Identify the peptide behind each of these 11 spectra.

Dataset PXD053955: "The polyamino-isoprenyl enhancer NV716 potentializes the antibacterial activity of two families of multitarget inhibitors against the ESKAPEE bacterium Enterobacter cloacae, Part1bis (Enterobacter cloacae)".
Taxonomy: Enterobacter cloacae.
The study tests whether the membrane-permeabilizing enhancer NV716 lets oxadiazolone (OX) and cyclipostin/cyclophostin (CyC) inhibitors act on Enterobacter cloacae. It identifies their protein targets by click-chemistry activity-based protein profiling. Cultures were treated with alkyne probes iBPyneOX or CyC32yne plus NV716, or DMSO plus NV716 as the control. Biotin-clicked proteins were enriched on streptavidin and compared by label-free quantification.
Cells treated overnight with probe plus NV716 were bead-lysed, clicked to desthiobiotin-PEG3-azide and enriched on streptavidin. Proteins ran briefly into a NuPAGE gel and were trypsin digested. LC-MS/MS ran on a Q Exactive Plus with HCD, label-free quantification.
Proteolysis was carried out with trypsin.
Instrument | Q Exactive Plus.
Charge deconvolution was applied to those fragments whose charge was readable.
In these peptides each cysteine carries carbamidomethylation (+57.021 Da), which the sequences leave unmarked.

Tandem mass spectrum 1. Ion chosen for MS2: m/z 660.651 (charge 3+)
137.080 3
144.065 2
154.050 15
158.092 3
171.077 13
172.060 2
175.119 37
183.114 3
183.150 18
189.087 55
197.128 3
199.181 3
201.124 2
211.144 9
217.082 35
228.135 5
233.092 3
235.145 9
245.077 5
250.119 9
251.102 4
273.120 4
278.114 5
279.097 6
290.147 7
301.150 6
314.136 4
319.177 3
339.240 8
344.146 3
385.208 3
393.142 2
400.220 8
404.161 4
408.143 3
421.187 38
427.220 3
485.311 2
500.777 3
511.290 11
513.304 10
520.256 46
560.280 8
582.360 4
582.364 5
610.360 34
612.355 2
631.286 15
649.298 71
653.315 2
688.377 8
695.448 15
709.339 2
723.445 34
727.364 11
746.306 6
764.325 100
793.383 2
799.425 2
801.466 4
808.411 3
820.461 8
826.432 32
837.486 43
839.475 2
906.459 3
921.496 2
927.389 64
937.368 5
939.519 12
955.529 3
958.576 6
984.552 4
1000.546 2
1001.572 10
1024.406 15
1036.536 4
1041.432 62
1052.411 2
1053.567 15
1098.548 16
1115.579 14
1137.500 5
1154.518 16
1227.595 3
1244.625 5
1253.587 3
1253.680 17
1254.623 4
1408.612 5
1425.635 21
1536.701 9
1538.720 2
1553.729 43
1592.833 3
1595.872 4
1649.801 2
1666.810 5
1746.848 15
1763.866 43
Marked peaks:
- y1, 175.119
- y2, 290.147
- y3, 421.187
- y4, 520.256
- y5, 649.298
- y6, 764.325
- y7, 927.389
- y8, 1041.432
- y9, 1154.518
- y10, 1253.587
- y12, 1425.635
- y13, 1553.729
- y14, 1666.810
- y15, 1763.866
- b2, 217.082
- b3, 314.136
- b4, 427.220
- b7, 727.364
- b8, 826.432
- b9, 939.519
- b10, 1053.567
- y1-17, 158.092
- y2-17, 273.120
- y3-17, 404.161
- y5-18, 631.286
- y8-17, 1024.406
- y9-17, 1137.500
- y12-17, 1408.612
- y13-17, 1536.701
- y14-17, 1649.801
- y15-17, 1746.848
- b10-17, 1036.536
- a2, 189.087
- int. PI-28, 183.150
- int. PI, 211.144
- int. LN, 228.135
- int. DE, 245.077
- int. NY-28, 250.119
- int. YD-28, 251.102
- int. NY, 278.114
- int. YD, 279.097
- int. KGD, 301.150
- int. PIK, 339.240
- int. DEV, 344.146
- int. GDVL, 385.208
- int. NYD, 393.142
- int. KGDV, 400.220
- int. YDE, 408.143
- int. PIKGD, 511.290
- int. PIKGDV, 610.360
Best match: SEPIKGDVLNYDEVMDR
Probability correct: 99%
PTMs: none; Molecular formula: C84H134N22O31S; Explained intensity: 74%; Bond coverage: 14 of 16; Observed mass: 1978.931 Da; Order not fixed by the main ion series: S1-E2, G6-D7

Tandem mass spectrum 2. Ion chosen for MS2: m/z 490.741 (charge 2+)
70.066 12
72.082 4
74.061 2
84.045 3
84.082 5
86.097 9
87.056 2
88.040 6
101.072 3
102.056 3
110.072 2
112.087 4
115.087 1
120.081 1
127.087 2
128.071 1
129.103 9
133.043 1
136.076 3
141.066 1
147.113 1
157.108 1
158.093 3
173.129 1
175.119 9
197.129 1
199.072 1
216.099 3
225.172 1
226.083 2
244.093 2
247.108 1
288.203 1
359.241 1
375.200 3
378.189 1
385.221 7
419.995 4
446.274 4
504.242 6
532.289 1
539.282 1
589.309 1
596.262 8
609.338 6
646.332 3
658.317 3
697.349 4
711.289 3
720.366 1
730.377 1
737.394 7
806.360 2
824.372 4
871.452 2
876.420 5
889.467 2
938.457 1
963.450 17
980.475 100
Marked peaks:
- y1, 175.119
- y5, 596.262
- y6, 711.289
- y7, 824.372
- b3, 385.221
- b4, 532.289
- b5, 589.309
- b6, 646.332
- b7, 806.360
- y1-18, 157.108
- y1-17, 158.093
- precursor, 980.475
- immonium L/I, 86.097
- immonium D, 88.040
- immonium R-17, 112.087
- immonium F, 120.081
- immonium C(cam), 133.043
Best match: RLDFGGCR
Probability correct: 99%
PTMs: only the fixed ones; Molecular formula: C40H65N15O12S; Explained intensity: 54%; Bond coverage: 7 of 7; Observed mass: 979.467 Da; Order not fixed by the main ion series: none

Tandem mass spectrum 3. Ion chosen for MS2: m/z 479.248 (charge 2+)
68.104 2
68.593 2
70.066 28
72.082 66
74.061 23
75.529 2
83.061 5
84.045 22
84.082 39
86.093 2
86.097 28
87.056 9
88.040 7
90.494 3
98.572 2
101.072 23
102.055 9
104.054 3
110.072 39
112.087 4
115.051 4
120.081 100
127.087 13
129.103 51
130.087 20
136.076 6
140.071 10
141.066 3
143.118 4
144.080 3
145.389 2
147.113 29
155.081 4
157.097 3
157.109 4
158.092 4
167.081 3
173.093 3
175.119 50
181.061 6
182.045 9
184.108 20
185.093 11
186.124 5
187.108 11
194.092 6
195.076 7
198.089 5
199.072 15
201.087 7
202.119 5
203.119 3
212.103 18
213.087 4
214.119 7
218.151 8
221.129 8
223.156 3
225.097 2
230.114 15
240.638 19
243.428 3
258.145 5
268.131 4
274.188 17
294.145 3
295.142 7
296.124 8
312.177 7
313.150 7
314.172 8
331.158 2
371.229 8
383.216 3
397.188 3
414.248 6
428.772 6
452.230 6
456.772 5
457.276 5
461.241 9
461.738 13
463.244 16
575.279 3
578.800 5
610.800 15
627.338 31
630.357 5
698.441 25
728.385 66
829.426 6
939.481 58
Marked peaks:
- y1, 175.119
- y2, 312.177
- y3, 383.216
- y4(2+), 240.638
- y5, 627.338
- y5(2+), 314.172
- y6, 728.385
- y7, 829.426
- b2, 230.114
- b3, 331.158
- b5, 575.279
- y1-18, 157.109
- y1-17, 158.092
- y4-17, 463.244
- b2-18, 212.103
- b2-17, 213.087
- b3-18, 313.150
- a1, 101.072
- a2, 202.119
- immonium P, 70.066
- immonium T, 74.061
- immonium Q-17, 84.045
- immonium H, 110.072
- immonium R-17, 112.087
- immonium F, 120.081
Best match: QTTFPAHR
Probability correct: 99%
PTMs: none; Molecular formula: C42H64N14O12; Explained intensity: 43%; Bond coverage: 7 of 7; Observed mass: 956.481 Da; Order not fixed by the main ion series: none

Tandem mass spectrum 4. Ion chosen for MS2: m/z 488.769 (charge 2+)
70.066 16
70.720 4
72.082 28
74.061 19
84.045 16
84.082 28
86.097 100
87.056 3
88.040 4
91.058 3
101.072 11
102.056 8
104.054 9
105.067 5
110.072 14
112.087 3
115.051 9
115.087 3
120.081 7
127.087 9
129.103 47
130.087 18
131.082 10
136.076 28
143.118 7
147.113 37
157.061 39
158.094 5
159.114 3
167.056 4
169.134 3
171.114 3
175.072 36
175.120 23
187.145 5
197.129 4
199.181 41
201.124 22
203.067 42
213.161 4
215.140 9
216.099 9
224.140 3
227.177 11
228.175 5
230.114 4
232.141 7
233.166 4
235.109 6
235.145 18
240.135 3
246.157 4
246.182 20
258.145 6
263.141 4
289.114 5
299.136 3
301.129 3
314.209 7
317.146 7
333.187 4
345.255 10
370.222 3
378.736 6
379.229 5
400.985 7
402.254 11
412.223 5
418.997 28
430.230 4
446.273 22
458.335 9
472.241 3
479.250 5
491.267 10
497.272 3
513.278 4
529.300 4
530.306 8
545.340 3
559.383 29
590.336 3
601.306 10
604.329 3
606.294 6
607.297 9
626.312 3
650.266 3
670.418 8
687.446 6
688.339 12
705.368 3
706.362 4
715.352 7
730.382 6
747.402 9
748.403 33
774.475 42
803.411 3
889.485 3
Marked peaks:
- y1, 147.113
- y2, 246.182
- y3, 345.255
- y4, 458.335
- y5, 559.383
- y6, 687.446
- y7, 774.475
- b2, 203.067
- y1-18, 129.103
- y1-17, 130.087
- y6-17, 670.418
- y7-18(2+), 378.736
- y7-17(2+), 379.229
- a2, 175.072
- int. SQT-18, 299.136
- int. TLV, 314.209
- int. SQT, 317.146
- int. SQTL, 430.230
- immonium V, 72.082
- immonium T, 74.061
- immonium Q-17, 84.045
- immonium K-17, 84.082
- immonium L/I, 86.097
- immonium D, 88.040
- immonium Q, 101.072
Best match: SDSQTLVVK
Probability correct: 99%
PTMs: none; Molecular formula: C41H73N11O16; Explained intensity: 46%; Bond coverage: 7 of 8; Observed mass: 975.523 Da; Order not fixed by the main ion series: S1-D2

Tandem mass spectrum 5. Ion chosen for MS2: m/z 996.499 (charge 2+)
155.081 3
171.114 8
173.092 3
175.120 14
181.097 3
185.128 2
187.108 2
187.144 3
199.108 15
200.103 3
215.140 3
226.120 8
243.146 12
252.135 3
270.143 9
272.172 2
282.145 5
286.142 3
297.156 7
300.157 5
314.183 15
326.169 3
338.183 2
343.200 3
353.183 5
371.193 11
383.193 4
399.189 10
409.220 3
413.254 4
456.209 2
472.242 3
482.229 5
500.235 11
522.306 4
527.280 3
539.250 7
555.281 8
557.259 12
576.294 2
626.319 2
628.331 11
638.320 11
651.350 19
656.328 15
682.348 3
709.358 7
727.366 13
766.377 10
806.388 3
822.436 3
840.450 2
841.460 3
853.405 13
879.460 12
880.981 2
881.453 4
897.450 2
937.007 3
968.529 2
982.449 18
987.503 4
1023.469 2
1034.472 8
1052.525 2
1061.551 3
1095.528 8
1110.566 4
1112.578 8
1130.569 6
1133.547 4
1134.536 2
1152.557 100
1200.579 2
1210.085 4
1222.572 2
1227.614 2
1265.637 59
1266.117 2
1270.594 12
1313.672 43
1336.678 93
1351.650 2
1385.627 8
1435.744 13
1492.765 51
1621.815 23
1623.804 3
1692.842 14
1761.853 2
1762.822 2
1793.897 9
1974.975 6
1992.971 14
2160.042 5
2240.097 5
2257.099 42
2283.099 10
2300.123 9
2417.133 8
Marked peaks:
- y1, 175.120
- y2, 338.183
- y3, 409.220
- y4, 522.306
- y5, 651.350
- y6, 766.377
- y7, 853.405
- y8, 982.449
- y9, 1095.528
- y10, 1152.557
- y11, 1265.637
- y12, 1336.678
- y13, 1435.744
- y14, 1492.765
- y15, 1621.815
- y16, 1692.842
- y17, 1793.897
- b2, 199.108
- b3, 300.157
- b4, 371.193
- b5, 500.235
- b6, 557.259
- b7, 656.328
- b8, 727.366
- b9, 840.450
- y10-18, 1134.536
- b2-18, 181.097
- b3-18, 282.145
- b4-18, 353.183
- b5-18, 482.229
- b6-18, 539.250
- b7-18, 638.320
- b8-18, 709.358
- b9-18, 822.436
- b10-18, 879.460
- a2, 171.114
- a4, 343.200
- a5, 472.242
- a7, 628.331
- precursor-18(2+), 987.503
- int. TA-18, 155.081
- int. TA, 173.092
- int. AL, 185.128
- int. EGV, 286.142
- int. PTAE, 399.189
- int. PTAEG, 456.209
- int. PTAEGV, 555.281
Best match: TPTAEGVALGIESDEIAYR
Probability correct: 99%
PTMs: none; Molecular formula: C86H138N22O32; Explained intensity: 67%; Bond coverage: 17 of 18; Observed mass: 1990.983 Da; Order not fixed by the main ion series: T1-P2

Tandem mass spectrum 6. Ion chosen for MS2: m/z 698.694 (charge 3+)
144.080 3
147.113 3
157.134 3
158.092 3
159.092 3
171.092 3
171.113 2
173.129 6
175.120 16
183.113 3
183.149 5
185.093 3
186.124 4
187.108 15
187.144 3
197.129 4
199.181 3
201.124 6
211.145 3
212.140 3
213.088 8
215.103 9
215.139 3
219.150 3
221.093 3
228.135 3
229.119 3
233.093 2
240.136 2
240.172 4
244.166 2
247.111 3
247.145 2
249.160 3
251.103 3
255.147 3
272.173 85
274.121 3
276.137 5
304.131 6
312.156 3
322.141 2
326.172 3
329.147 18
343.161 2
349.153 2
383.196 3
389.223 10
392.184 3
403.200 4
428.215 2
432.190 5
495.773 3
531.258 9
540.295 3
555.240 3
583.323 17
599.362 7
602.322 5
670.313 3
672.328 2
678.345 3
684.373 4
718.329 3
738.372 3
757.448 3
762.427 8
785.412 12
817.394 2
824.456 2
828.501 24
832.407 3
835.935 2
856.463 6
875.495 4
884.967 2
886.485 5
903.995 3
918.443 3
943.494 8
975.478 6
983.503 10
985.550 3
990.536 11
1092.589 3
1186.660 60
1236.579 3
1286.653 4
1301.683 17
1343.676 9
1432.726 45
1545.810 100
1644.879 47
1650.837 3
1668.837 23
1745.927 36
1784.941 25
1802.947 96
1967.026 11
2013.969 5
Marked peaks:
- y1, 175.120
- y8, 828.501
- y11, 1186.660
- y12, 1301.683
- y13, 1432.726
- y14, 1545.810
- y15, 1644.879
- y16, 1745.927
- y17, 1802.947
- y18(2+), 983.503
- b4, 349.153
- y1-17, 158.092
- y17-18, 1784.941
- b3-18, 274.121
- b5-18, 432.190
- b6-18, 531.258
- int. TV-28, 173.129
- int. TV-18, 183.113
- int. PS, 185.093
- int. TL-28, 187.144
- int. TL-18, 197.129
- int. TV, 201.124
- int. DP, 213.088
- int. TL, 215.139
- int. YG, 221.093
- int. YGT-18, 304.131
- int. YGT, 322.141
Best match: GAYGTVIMDSRDPSTLLAAR
Probability correct: 99%
PTMs: none; Molecular formula: C89H148N26O30S; Explained intensity: 56%; Bond coverage: 10 of 19; Observed mass: 2093.060 Da; Order not fixed by the main ion series: G1-A2, S10-D12, P13-A19

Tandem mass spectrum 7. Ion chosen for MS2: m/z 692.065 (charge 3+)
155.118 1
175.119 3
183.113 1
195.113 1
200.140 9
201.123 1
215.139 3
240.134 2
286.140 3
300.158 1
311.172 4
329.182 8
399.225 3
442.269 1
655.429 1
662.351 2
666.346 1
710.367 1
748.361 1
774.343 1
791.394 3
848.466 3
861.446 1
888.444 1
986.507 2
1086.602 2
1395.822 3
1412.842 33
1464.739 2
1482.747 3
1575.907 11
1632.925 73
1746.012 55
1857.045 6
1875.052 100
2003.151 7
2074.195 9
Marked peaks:
- y1, 175.119
- y8, 848.466
- y13, 1412.842
- y14, 1575.907
- y15, 1632.925
- y16, 1746.012
- y17, 1875.052
- y18, 2003.151
- b2, 200.140
- b3, 329.182
- b4, 442.269
- b6, 662.351
- y10-17, 1086.602
- y13-17, 1395.822
- y17-18, 1857.045
- b2-17, 183.113
- b3-18, 311.172
- precursor, 2074.195
- int. EIG, 300.158
Best match: AKEIGYPLVVRPSYVLGGR
Probability correct: 90%
PTMs: none; Molecular formula: C96H156N26O25; Explained intensity: 91%; Bond coverage: 8 of 18; Observed mass: 2073.173 Da; Order not fixed by the main ion series: P7-R11, P12-G18

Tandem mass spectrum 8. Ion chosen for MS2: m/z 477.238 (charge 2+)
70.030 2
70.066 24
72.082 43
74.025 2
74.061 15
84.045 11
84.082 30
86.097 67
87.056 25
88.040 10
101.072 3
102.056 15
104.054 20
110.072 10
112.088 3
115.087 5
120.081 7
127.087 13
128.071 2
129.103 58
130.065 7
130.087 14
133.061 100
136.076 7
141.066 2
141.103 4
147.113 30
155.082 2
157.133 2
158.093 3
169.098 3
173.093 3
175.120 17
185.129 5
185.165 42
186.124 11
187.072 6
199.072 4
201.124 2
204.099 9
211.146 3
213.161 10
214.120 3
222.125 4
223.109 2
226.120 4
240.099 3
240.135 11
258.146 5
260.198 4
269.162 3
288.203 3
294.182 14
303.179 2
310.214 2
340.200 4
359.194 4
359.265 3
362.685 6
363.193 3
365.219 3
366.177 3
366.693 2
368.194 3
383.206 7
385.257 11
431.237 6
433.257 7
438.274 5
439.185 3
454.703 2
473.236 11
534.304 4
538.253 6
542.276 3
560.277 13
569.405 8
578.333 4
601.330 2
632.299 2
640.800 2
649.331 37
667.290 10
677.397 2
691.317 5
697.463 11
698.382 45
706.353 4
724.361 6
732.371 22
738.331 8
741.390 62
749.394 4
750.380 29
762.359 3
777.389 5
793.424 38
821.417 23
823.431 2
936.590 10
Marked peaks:
- y1, 133.061
- y2, 204.099
- b3, 433.257
- b4, 534.304
- b5, 649.331
- b6, 750.380
- b7, 821.417
- y2-17, 187.072
- b5-17, 632.299
- b6-18, 732.371
- a7, 793.424
- immonium T, 74.061
- immonium L/I, 86.097
- immonium N, 87.056
- immonium D, 88.040
- immonium R-17, 112.088
- immonium Y, 136.076
Best match: RYLTDTAN
Probability correct: 95%
PTMs: none; Molecular formula: C40H64N12O15; Explained intensity: 35%; Bond coverage: 5 of 7; Observed mass: 952.461 Da; Order not fixed by the main ion series: R1-L3

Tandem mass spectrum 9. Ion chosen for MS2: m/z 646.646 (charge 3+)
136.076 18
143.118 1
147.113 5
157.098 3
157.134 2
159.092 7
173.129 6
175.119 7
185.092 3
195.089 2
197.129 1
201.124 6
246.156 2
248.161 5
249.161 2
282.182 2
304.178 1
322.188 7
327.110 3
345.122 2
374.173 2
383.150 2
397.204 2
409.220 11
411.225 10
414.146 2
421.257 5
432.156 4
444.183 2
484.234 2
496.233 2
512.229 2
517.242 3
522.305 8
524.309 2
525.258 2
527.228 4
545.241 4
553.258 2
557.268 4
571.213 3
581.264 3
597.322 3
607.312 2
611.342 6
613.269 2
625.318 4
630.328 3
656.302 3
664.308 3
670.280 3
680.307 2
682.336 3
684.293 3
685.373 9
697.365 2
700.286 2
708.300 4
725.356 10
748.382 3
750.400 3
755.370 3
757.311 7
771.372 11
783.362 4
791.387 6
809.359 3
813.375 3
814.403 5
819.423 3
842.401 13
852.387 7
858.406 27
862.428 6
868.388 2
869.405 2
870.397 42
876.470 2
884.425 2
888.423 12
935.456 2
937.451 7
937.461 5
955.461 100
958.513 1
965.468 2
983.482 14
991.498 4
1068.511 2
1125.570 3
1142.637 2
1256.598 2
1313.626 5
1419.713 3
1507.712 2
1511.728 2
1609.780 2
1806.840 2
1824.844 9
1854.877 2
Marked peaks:
- y1, 147.113
- y2, 248.161
- y3, 411.225
- y4, 524.309
- y5, 611.342
- y6, 771.372
- y7, 858.406
- y8, 955.461
- y10, 1125.570
- y11, 1256.598
- y12, 1313.626
- y14, 1507.712
- y16(2+), 869.405
- y17, 1824.844
- b2, 201.124
- b6, 625.318
- b7, 682.336
- b8, 813.375
- b9, 870.397
- b10, 983.482
- b13(2+), 664.308
- y8-18, 937.451
- y17-18, 1806.840
- b3-18, 282.182
- b9-18, 852.387
- b10-18, 965.468
- a2, 173.129
- a6, 597.322
- a9, 842.401
- int. PS-28, 157.098
- int. PS, 185.092
- int. GH, 195.089
- int. PSC-18, 327.110
- int. PSC, 345.122
- int. MGHG, 383.150
- int. PSCS, 432.156
- int. PSCSI, 545.241
- int. PSCSIY, 708.300
- immonium Y, 136.076
Best match: ISVMGHGMGIPSCSIYTK
Probability correct: 99%
PTMs: only the fixed ones; Molecular formula: C83H136N22O25S3; Explained intensity: 63%; Bond coverage: 15 of 17; Observed mass: 1936.916 Da; Order not fixed by the main ion series: V3-M4, G5-H6

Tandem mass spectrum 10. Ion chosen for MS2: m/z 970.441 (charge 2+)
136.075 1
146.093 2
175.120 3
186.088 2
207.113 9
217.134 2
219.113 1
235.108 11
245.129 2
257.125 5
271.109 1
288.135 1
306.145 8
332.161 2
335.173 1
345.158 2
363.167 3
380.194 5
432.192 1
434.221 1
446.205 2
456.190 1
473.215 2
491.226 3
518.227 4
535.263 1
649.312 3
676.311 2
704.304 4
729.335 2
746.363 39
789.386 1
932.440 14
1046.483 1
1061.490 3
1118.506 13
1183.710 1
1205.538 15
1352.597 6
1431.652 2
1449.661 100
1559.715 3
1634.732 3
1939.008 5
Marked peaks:
- y1, 175.120
- y3, 434.221
- y4, 535.263
- y6, 649.312
- y7, 746.363
- y8, 932.440
- y9, 1061.490
- y10, 1118.506
- y11, 1205.538
- y12, 1352.597
- y13, 1449.661
- y15, 1634.732
- b2, 235.108
- b3, 306.145
- b4, 363.167
- b5, 491.226
- y7-17, 729.335
- y13-18, 1431.652
- y14-18, 1559.715
- b3-18, 288.135
- b4-18, 345.158
- b5-18, 473.215
- a2, 207.113
- a4, 335.173
- int. GQ, 186.088
- int. PF-28, 217.134
- int. FA, 219.113
- int. PF, 245.129
- int. AGQ, 257.125
- int. PFS, 332.161
- int. PFSGE, 518.227
- int. PFSGEW, 704.304
Best match: SFAGQPFSGEWPGGTCVR
Probability correct: 99%
PTMs: only the fixed ones; Molecular formula: C86H122N24O26S; Explained intensity: 92%; Bond coverage: 14 of 17; Observed mass: 1938.867 Da; Order not fixed by the main ion series: S1-F2, C16-V17

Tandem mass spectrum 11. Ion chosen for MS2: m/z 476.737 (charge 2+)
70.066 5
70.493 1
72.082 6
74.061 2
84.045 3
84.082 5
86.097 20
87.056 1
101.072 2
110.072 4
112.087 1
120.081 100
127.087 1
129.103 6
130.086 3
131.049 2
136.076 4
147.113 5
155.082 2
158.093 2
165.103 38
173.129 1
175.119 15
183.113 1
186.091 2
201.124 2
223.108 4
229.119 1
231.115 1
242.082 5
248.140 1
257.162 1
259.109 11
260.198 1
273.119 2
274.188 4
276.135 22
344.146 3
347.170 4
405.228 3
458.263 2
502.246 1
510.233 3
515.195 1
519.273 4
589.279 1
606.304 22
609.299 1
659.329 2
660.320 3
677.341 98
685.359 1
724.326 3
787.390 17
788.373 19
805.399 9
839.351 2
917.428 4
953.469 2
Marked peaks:
- y1, 175.119
- y2, 274.188
- y3, 405.228
- y4, 519.273
- y5, 606.304
- y6, 677.341
- y7, 805.399
- b2, 276.135
- b3, 347.170
- y1-17, 158.093
- y2-17, 257.162
- y4-17, 502.246
- y5-17, 589.279
- y6-18, 659.329
- y6-17, 660.320
- y7-18, 787.390
- y7-17, 788.373
- b2-17, 259.109
- a2, 248.140
- int. MV, 231.115
- int. ASN, 273.119
- immonium V, 72.082
- immonium Q-17, 84.045
- immonium N, 87.056
- immonium Q, 101.072
- immonium R-17, 112.087
- immonium F, 120.081
Best match: FQASNMVR
Probability correct: 99%
PTMs: none; Molecular formula: C40H65N13O12S; Explained intensity: 72%; Bond coverage: 7 of 7; Observed mass: 951.459 Da; Order not fixed by the main ion series: none